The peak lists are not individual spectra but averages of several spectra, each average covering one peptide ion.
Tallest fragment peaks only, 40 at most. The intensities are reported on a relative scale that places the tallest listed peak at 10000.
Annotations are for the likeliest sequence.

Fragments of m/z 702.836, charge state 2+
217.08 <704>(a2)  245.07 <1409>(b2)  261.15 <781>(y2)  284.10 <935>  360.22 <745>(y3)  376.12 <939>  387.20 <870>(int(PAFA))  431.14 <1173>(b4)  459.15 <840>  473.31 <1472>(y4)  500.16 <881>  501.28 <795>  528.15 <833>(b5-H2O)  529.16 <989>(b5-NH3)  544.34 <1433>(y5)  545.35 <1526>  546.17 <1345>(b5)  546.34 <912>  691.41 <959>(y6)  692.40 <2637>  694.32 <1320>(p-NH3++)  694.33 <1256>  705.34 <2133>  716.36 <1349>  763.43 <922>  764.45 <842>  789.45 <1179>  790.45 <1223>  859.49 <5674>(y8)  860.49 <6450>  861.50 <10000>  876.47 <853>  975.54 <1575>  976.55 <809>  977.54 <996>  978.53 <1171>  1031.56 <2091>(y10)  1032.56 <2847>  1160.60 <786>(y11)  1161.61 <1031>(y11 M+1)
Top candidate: DEEGN[Deamidated]PAFALVNK, 99%
Modified residues: deamidation on N5; Molecular formula: C61H93N15O23; Monoisotopic mass: 1403.6569 Da; Stretches of unproven order: D1-E2, P6-A7, N12-K13

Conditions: organism=Zea mays. Spectra were acquired by CID fragmentation.